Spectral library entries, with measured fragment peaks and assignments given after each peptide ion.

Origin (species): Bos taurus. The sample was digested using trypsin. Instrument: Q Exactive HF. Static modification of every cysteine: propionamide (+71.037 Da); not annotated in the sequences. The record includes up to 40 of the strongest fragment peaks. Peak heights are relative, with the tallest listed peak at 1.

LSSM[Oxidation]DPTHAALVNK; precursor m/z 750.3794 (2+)
mz 129.1025 intens 0.674 y1-H2O
mz 147.1120 intens 0.388 y1
mz 179.2005 intens 0.289
mz 226.1192 intens 0.442
mz 244.1309 intens 0.372 y2-NH3
mz 261.1572 intens 0.995 y2
mz 270.1477 intens 0.320 b3-H2O
mz 303.5652 intens 0.550
mz 360.2261 intens 0.741 y3
mz 606.7988 intens 0.411 y11²⁺
mz 650.3197 intens 0.549 y12²⁺
mz 693.8411 intens 0.523 y13²⁺
mz 718.3754 intens 0.653
mz 950.5414 intens 1.000 y9
mz 1004.5831 intens 0.386
mz 1027.4563 intens 0.484 b10
mz 1076.5430 intens 0.503 b11-CH4SO
mz 1140.5453 intens 0.585 b11
mz 1239.6110 intens 0.563 b12
Chance of being right: 99%

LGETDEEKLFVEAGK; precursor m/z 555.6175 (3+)
mz 120.0810 intens 0.277 immonium F
mz 129.1021 intens 0.347 y1-H2O
mz 136.0753 intens 0.104
mz 143.1174 intens 0.109 a2
mz 147.1124 intens 0.165 y1
mz 157.1331 intens 0.122
mz 159.0760 intens 0.330 GE-CO internal
mz 159.0906 intens 0.086
mz 171.1122 intens 0.231 b2
mz 174.0872 intens 0.163
mz 175.1187 intens 0.125
mz 187.0710 intens 0.379 GE internal
mz 204.1342 intens 0.232 y2
mz 212.9724 intens 0.190
mz 275.1700 intens 0.252 y3
mz 316.1130 intens 0.150
mz 390.2000 intens 0.091
mz 404.2125 intens 0.159 y4
mz 503.2819 intens 0.139 y5
mz 508.2912 intens 0.210
mz 537.2648 intens 0.173
mz 546.7631 intens 0.228
mz 631.8182 intens 0.141
mz 636.3470 intens 0.156
mz 650.3409 intens 0.206
mz 683.3478 intens 0.247 y12²⁺
mz 723.3451 intens 0.162
mz 723.8471 intens 0.173
mz 747.8691 intens 0.119 y13²⁺
mz 763.4368 intens 0.202 y7
mz 767.3746 intens 0.089 y14-H2O²⁺
mz 767.8732 intens 0.098 y14-NH3²⁺
mz 776.3800 intens 1.000 y14²⁺
mz 794.3844 intens 0.131
mz 808.3942 intens 0.252
mz 891.5266 intens 0.134 y8
mz 923.4291 intens 0.099
mz 955.4642 intens 0.226
mz 1020.5699 intens 0.087 y9
mz 1092.5162 intens 0.122
Chance of being right: 99%